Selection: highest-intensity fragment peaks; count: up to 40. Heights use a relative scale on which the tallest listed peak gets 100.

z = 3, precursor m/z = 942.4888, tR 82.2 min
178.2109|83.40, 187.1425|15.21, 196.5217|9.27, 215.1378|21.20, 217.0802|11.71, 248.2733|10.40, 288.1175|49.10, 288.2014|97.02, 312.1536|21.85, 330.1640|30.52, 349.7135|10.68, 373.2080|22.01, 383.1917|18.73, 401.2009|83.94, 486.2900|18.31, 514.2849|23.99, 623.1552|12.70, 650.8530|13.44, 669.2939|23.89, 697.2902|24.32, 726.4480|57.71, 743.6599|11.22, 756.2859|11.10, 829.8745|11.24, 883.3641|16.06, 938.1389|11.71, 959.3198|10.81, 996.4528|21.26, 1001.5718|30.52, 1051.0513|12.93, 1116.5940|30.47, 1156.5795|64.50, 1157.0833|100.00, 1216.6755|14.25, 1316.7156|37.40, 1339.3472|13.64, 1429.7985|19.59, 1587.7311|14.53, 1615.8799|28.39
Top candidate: LTDALPDAEFHWLTVDFQPIIDLR
ID confidence: 90%
Chemical formula: C132H197N31O38
Monoisotopic mass: 2824.4436 Da
Precursor error: +0.3 ppm
Explained intensity: 72%
Bond coverage: 11 of 23
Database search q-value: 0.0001
Stretches of unproven order: L1-T2, P6-H11, T14-V15, F17-Q18, P19-D22, L23-R24
What each peak is: 1157.0833 is y19++ M+1 | 288.2014 is y2 | 401.2009 is b4 | 1156.5795 is y19++ | 726.4480 is y6 | 288.1175 is internal TDA | 1316.7156 is y11 | 330.1640 is b3 | 1001.5718 is y8 | 1116.5940 is y9 | 1615.8799 is y13 | 697.2902 is internal PDAEFH | 514.2849 is b5 | 373.2080 is a4 | 312.1536 is b3-H2O | 215.1378 is b2 | 1429.7985 is y12 | 383.1917 is b4-H2O | 486.2900 is a5 | 187.1425 is a2 | 217.0802 is internal TD

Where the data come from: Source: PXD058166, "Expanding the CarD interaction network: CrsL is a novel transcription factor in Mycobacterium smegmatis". The sample material stems from Mycolicibacterium smegmatis. The sample: material: cells; genotype: ApeB-FLAG; treatment: anhydrotetracycline induction; dose: 10 ng/mL anhydrotetracycline; time: stationary phase (24 h); medium: Middlebrook 7H9 with 0.2% glycerol and 0.05% Tween 80; extract: anti-FLAG immunoprecipitation eluate. Digestion was done with trypsin. Note that the data were acquired on Orbitrap Fusion Lumos with HCD fragmentation.